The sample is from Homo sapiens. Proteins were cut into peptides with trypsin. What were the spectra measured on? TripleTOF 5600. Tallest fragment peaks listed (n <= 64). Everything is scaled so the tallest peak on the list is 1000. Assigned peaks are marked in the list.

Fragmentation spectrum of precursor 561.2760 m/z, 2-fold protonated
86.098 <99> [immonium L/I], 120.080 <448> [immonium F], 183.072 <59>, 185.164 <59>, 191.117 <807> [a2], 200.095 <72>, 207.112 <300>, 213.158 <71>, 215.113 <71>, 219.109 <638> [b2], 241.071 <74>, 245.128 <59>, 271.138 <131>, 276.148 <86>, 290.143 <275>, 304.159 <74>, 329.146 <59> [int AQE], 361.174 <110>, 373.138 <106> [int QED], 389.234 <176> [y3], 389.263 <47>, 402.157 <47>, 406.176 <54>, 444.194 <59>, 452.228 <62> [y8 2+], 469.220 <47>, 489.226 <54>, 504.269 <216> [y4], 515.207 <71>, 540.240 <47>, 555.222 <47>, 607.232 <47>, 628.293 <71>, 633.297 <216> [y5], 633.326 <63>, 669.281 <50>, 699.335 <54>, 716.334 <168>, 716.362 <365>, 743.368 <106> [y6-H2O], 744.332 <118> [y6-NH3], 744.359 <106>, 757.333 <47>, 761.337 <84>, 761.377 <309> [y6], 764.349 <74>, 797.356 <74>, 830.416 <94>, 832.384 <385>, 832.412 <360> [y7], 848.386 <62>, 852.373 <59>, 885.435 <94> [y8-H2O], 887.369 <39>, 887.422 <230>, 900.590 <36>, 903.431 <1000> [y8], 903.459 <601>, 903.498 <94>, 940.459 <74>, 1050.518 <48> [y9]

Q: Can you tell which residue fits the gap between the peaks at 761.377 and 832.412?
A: Subtraction gives 71.035, which matches the residue mass of alanine (A) (71.037).

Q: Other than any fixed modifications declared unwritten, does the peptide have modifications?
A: None to report.

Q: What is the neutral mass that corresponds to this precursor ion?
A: From (m/z − 1.00728) × 2 we get 1120.537 Da.

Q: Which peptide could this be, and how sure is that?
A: AFAAQEDLEK (secure, 99%)